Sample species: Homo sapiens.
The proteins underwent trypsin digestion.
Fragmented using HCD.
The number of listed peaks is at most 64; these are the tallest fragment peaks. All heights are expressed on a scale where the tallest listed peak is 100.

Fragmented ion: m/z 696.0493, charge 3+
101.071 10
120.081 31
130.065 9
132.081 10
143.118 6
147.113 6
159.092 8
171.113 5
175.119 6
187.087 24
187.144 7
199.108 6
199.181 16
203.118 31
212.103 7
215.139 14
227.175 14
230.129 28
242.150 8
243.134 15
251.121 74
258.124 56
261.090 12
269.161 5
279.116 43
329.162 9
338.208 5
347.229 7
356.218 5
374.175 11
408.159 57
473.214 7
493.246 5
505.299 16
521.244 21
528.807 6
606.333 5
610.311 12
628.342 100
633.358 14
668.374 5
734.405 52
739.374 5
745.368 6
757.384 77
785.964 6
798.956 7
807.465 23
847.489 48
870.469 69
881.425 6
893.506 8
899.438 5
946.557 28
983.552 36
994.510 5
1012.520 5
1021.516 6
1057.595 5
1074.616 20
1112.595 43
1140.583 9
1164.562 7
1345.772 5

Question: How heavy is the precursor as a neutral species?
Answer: 2085.126 Da, the result of (m/z minus 1.00728) times 3.

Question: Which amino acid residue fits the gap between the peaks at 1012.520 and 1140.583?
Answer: That is a gap of 128.063, so it matches glutamine (Q) (residue mass 128.059).

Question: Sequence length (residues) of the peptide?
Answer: It has 20 residues.

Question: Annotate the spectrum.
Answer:
- Q immonium, 101.07
- y1, 147.11
- W immonium, 159.09
- a2, 230.13
- b2, 258.12
- b3, 329.16
- y3, 347.23
- b5, 473.21
- y5, 505.30
- y10-18(2+), 528.81
- y6, 633.36
- internal PK[Carbamyl]GTIQ, 668.37
- y7, 734.41
- y15-17(2+), 798.96
- y15(2+), 807.47
- y8, 847.49
- b9-18, 881.43
- b9, 899.44
- y9, 946.56
- b10-18, 994.51
- b10, 1012.52
- y10-17, 1057.60
- y10, 1074.62
- b11, 1140.58
- y13, 1345.77

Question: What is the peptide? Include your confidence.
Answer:
#1 AWAGSPK[Carbamyl]GTIQVITQGTSLK, fairly high, 85%
#2 [Carbamyl]-AWAGSPKGTIQVITQGTSLK, very low, 10%
Too few site-determining ions to place the modification firmly.

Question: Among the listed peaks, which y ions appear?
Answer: y1, y3, y5, y6, y7, y8, y9, y10, y13 and y15.

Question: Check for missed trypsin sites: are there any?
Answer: The peptide contains none.